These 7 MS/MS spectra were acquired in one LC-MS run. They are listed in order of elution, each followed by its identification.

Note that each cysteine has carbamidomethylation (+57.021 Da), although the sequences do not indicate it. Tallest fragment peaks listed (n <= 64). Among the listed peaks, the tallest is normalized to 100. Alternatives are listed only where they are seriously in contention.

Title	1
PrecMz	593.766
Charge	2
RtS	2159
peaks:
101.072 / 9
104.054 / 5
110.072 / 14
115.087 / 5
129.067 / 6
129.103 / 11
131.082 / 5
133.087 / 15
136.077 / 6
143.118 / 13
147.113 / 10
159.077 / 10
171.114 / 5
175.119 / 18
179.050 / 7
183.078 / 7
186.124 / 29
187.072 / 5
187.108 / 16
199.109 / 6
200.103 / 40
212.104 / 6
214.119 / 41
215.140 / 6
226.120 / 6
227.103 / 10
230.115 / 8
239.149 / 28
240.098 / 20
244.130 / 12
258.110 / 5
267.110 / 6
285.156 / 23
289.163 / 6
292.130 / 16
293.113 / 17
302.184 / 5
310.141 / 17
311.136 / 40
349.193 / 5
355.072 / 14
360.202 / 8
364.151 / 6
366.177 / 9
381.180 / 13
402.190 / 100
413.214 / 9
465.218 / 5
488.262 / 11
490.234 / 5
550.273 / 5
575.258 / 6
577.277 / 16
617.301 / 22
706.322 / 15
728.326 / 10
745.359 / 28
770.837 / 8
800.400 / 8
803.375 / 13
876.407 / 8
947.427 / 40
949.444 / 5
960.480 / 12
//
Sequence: [Gln->pyro-Glu]-QQAMQEQANR 99%
Chemical formula: C46H75N17O18S | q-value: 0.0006
Peak labels:
m/z 175.12: y(1)
m/z 289.16: y(2)
m/z 360.20: y(3)
m/z 488.26: y(4)
m/z 617.30: y(5)
m/z 745.36: y(6)
m/z 876.41: y(7)
m/z 947.43: y(8)
m/z 240.10: b(2)
m/z 311.14: b(3)
m/z 728.33: y(6)-NH3
m/z 465.22: y(8)-H2O++
m/z 212.10: a(2)
m/z 101.07: Imm-Q
m/z 104.05: Imm-M

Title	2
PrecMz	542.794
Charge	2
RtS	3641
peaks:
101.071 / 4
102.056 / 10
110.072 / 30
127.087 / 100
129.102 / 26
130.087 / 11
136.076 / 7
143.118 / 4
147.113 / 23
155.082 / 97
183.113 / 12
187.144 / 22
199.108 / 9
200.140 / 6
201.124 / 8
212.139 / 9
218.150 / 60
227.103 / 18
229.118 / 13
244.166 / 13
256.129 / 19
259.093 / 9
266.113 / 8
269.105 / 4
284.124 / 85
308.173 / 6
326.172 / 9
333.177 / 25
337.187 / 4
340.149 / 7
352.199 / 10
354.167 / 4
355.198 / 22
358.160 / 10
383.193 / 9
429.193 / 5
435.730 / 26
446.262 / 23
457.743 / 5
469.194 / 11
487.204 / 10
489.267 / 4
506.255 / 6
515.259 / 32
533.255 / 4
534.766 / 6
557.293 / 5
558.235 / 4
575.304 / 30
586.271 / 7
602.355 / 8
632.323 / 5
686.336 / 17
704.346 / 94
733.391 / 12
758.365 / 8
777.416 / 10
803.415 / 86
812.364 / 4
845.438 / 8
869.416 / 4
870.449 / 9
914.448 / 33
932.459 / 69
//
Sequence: TIHMLGSTPK 90%
Chemical formula: C47H81N13O14S | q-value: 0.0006
Peak labels:
m/z 147.11: y(1)
m/z 244.17: y(2)
m/z 489.27: y(5)
m/z 602.36: y(6)
m/z 733.39: y(7)
m/z 870.45: y(8)
m/z 435.73: y(8)++
m/z 352.20: b(3)
m/z 129.10: y(1)-H2O
m/z 130.09: y(1)-NH3
m/z 187.14: a(2)
m/z 110.07: Imm-H
Apparently also in the isolation window: GPEVEELDAK (2+, m/z 543.77): b(2) 155.08, y(2) 218.15, b(3) 284.12, y(3) 333.18, b(4) 383.19, y(4) 446.26, y(5) 575.30, y(6) 704.35, y(7) 803.42, y(8) 932.46

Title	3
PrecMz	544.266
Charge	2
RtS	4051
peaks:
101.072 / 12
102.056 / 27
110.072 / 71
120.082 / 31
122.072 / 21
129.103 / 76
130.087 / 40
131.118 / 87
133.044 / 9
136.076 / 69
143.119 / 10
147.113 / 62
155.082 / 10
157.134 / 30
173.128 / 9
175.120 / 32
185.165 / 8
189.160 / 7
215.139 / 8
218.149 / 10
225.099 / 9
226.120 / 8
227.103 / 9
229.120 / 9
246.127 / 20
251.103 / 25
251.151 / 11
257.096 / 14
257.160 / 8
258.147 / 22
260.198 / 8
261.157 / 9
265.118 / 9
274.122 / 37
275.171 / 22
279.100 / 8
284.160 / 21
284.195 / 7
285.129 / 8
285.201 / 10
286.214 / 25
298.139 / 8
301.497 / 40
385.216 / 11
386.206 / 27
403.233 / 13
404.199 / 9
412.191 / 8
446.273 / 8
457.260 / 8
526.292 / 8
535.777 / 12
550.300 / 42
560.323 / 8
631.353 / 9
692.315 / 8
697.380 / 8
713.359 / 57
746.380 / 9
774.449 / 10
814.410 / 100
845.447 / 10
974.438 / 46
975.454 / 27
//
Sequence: LCTYFQQK 99%
Chemical formula: C49H74N12O14S | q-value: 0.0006
Peak labels:
m/z 147.11: y(1)
m/z 275.17: y(2)
m/z 403.23: y(3)
m/z 550.30: y(4)
m/z 713.36: y(5)
m/z 814.41: y(6)
m/z 974.44: y(7)
m/z 274.12: b(2)
m/z 129.10: y(1)-H2O
m/z 130.09: y(1)-NH3
m/z 257.16: y(2)-H2O
m/z 258.15: y(2)-NH3
m/z 386.21: y(3)-NH3
m/z 246.13: a(2)
m/z 265.12: int. TY
m/z 101.07: Imm-Q
m/z 120.08: Imm-F
m/z 133.04: Imm-C(cam)
m/z 136.08: Imm-Y

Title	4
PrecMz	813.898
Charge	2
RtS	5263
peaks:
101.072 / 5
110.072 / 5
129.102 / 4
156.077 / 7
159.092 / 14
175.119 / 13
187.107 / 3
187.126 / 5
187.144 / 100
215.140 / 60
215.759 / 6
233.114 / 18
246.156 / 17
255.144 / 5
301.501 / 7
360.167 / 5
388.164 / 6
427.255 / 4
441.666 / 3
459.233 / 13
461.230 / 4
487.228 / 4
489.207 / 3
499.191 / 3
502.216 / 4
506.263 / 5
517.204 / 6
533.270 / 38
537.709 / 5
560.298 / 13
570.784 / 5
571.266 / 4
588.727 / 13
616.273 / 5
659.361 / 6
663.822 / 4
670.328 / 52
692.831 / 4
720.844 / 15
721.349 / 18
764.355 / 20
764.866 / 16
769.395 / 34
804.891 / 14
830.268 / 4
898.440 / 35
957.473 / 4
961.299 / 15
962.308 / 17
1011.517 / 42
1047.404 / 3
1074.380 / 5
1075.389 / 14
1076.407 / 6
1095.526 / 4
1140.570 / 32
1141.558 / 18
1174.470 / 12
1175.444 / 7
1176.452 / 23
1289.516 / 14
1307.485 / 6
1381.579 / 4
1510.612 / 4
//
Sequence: VSGGWELEVHGTEAR 99%
Chemical formula: C70H107N21O24 | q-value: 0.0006
Peak labels:
m/z 175.12: y(1)
m/z 246.16: y(2)
m/z 533.27: y(5)
m/z 670.33: y(6)
m/z 769.40: y(7)
m/z 898.44: y(8)
m/z 1011.52: y(9)
m/z 506.26: y(9)++
m/z 1140.57: y(10)
m/z 570.78: y(10)++
m/z 663.82: y(11)++
m/z 720.84: y(13)++
m/z 764.36: y(14)++
m/z 187.11: b(2)
m/z 487.23: b(5)
m/z 616.27: b(6)
m/z 957.47: b(9)
m/z 459.23: a(5)
m/z 804.89: precursor-H2O++
m/z 388.16: int. SGGW
m/z 110.07: Imm-H
m/z 159.09: Imm-W
m/z 721.35: y(13)++ iso1

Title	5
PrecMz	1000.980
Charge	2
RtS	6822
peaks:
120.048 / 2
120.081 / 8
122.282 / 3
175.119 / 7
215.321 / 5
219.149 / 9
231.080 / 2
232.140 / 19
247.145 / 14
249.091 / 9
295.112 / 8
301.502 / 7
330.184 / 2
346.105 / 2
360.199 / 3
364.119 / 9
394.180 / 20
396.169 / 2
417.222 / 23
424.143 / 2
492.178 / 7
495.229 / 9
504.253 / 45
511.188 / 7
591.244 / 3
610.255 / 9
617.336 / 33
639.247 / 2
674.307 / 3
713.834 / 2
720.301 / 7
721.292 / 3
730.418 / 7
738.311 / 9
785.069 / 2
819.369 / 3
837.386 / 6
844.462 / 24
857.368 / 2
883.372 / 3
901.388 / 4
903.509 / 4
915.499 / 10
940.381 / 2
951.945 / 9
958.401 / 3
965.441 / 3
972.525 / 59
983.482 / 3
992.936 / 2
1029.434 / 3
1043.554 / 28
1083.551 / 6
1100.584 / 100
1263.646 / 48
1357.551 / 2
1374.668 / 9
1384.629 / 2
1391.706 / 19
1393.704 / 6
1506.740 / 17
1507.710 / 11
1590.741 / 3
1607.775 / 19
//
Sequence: VFM[Oxidation]TDQYGAGANILSGQGR 99%
Chemical formula: C85H133N25O29S | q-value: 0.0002
Peak labels:
m/z 175.12: y(1)
m/z 232.14: y(2)
m/z 360.20: y(3)
m/z 417.22: y(4)
m/z 504.25: y(5)
m/z 617.34: y(6)
m/z 730.42: y(7)
m/z 844.46: y(8)
m/z 915.50: y(9)
m/z 972.53: y(10)
m/z 1043.55: y(11)
m/z 1100.58: y(12)
m/z 1263.65: y(13)
m/z 1391.71: y(14)
m/z 1506.74: y(15)
m/z 1607.78: y(16)
m/z 247.15: b(2)
m/z 394.18: b(3)
m/z 495.23: b(4)
m/z 610.26: b(5)
m/z 738.31: b(6)
m/z 901.39: b(7)
m/z 958.40: b(8)
m/z 1029.43: b(9)
m/z 1384.63: b(13)
m/z 1083.55: y(12)-NH3
m/z 1374.67: y(14)-NH3
m/z 1590.74: y(16)-NH3
m/z 330.18: b(3)-CH4SO
m/z 720.30: b(6)-H2O
m/z 721.29: b(6)-NH3
m/z 883.37: b(7)-H2O
m/z 940.38: b(8)-H2O
m/z 965.44: b(9)-CH4SO
m/z 219.15: a(2)
m/z 231.08: int. M[Oxidation]T-H2O
m/z 249.09: int. M[Oxidation]T
m/z 295.11: int. FM[Oxidation]
m/z 346.11: int. M[Oxidation]TD-H2O
m/z 364.12: int. M[Oxidation]TD
m/z 492.18: int. M[Oxidation]TDQ
m/z 511.19: int. FM[Oxidation]TD
m/z 120.08: Imm-F

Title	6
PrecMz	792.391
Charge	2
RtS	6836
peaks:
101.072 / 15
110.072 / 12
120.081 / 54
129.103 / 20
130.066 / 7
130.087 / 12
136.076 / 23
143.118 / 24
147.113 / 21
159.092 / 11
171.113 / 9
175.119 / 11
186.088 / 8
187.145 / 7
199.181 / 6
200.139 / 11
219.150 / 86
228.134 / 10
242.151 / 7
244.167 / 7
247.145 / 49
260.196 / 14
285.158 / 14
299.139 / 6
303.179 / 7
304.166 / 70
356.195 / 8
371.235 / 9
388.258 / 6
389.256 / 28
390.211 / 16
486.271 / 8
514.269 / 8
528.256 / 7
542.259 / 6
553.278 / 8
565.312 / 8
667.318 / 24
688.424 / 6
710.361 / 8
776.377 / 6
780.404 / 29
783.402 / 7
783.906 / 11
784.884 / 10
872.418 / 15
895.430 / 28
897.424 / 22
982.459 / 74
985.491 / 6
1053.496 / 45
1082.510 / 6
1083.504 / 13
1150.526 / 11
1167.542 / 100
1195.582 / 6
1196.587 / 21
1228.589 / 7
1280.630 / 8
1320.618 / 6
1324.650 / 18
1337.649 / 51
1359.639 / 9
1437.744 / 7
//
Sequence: FVGINASDINYSAGR 99%
Chemical formula: C69H106N20O23 | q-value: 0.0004
Peak labels:
m/z 175.12: y(1)
m/z 303.18: y(3)
m/z 390.21: y(4)
m/z 553.28: y(5)
m/z 667.32: y(6)
m/z 780.40: y(7)
m/z 895.43: y(8)
m/z 982.46: y(9)
m/z 1053.50: y(10)
m/z 1167.54: y(11)
m/z 1280.63: y(12)
m/z 1337.65: y(13)
m/z 247.15: b(2)
m/z 304.17: b(3)
m/z 1150.53: y(11)-NH3
m/z 1320.62: y(13)-NH3
m/z 514.27: b(5)-NH3
m/z 219.15: a(2)
m/z 143.12: int. GI-CO
m/z 171.11: int. GI
m/z 186.09: int. NA
m/z 200.14: int. IN-CO
m/z 228.13: int. IN
m/z 285.16: int. GIN
m/z 356.20: int. GINA
m/z 120.08: Imm-F
m/z 136.08: Imm-Y

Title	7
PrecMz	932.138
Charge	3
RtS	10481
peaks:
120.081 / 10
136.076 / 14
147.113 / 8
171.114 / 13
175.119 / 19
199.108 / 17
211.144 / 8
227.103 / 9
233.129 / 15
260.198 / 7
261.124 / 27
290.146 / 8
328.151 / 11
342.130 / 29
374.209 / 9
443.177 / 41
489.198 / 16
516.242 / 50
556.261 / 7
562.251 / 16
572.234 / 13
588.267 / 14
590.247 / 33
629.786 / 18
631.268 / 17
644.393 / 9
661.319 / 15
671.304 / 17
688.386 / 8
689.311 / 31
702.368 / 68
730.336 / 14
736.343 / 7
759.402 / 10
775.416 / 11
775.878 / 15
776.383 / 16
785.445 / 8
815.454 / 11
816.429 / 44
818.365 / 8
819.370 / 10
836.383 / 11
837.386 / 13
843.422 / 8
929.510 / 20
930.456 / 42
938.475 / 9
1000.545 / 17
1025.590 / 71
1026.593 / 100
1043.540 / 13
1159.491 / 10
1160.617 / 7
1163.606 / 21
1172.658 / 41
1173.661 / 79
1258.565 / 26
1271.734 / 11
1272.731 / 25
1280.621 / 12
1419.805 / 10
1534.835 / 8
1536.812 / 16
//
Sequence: YSSTYIASEAPLLLNQISLVDPEDR 90%
Chemical formula: C124H196N30O43 | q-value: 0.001
Peak labels:
m/z 175.12: y(1)
m/z 290.15: y(2)
m/z 516.24: y(4)
m/z 631.27: y(5)
m/z 730.34: y(6)
m/z 843.42: y(7)
m/z 930.46: y(8)
m/z 1043.54: y(9)
m/z 136.08: Imm-Y
Apparently also in the isolation window: TPEDFVFPLLPSEELK (2+, m/z 930.99): y(1) 147.11, b(2) 199.11, y(2) 260.20, b(3) 328.15, b(4) 443.18, b(5) 590.25, b(6) 689.31, y(6) 702.37, y(7) 815.45, b(7) 836.38, y(9) 1025.59, y(10) 1172.66, y(11) 1271.73

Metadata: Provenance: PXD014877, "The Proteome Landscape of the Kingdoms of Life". Experimental condition: organism: Gallus gallus; fraction: high-pH fraction 7. Protein cleavage by trypsin. The instrument was Q Exactive, and the fragmentation method was HCD.